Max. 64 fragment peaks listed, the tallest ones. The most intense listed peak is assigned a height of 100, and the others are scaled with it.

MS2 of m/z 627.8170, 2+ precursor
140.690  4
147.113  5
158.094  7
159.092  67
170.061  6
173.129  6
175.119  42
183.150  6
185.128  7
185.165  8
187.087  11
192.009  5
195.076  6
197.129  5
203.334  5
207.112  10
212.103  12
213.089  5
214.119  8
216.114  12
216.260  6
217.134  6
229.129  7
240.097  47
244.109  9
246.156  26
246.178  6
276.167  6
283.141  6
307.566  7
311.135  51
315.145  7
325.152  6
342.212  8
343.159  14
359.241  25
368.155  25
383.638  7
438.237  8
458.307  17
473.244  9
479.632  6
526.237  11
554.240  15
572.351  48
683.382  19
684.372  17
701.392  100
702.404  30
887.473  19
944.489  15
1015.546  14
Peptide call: [-17.0265]-QQAGWENVLAR, probability 0.99
Modifications: cyclisation to pyroglutamate on the N-terminus
Elemental formula: C55H83N17O17
Calculated monoisotopic mass: 1253.6153 Da
Cleavages seen: 9 of 10
From protein: Saccharopine dehydrogenase [NAD(+), L-lysine-forming] (MMYC01_209256, A0A175VVA7)
Species: Madurella mycetomatis
Annotation:
701.392 → y6
159.092 → W immonium
311.135 → b3
572.351 → y5
240.097 → b2
175.119 → y1
246.156 → y2
368.155 → b4
359.241 → y3
887.473 → y7
683.382 → y6-H2O
458.307 → y4
684.372 → y6-NH3
944.489 → y8
554.240 → b5
343.159 → internal ENV
216.114 → internal GW-CO
212.103 → a2
526.237 → a5
244.109 → internal GW
214.119 → internal NV
342.212 → y3-NH3
229.129 → y2-NH3
315.145 → internal AGW
185.128 → internal LA
158.094 → y1-NH3
283.141 → a3
325.152 → internal ENV-H2O

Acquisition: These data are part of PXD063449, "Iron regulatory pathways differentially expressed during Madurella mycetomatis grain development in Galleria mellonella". In terms of species, the sample is from Madurella mycetomatis. The protease used was trypsin. Spectra were recorded on Q Exactive using HCD fragmentation.